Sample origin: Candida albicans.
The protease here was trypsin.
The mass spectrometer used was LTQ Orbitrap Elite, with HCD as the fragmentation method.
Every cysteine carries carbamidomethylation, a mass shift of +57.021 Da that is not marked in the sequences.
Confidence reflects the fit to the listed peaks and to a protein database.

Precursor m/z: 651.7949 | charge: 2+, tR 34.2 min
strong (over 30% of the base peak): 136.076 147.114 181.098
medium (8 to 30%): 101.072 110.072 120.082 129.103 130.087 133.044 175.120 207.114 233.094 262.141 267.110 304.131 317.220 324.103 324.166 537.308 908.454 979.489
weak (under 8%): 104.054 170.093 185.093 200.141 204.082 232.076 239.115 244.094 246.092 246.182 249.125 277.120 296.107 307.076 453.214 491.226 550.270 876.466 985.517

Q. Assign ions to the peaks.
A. 147.114 [y1+]; 246.182 [y2+]; 317.220 [y3+]; 537.308 [y5+]; 908.454 [y8+]; 979.489 [y9+]; 324.103 [b2+]; 129.103 [y1-H2O+]; 130.087 [y1-NH3+]; 296.107 [a2+]; 204.082 [internal-CA-CO]; 232.076 [internal-CA]; 244.094 [internal-NE]; 101.072 [immonium Q]; 133.044 [immonium C(cam)]; 136.076 [immonium Y]

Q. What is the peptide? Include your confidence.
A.
  YCANEQGYAVK, 0.99

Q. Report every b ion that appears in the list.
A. b2.

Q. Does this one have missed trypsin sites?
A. No, none.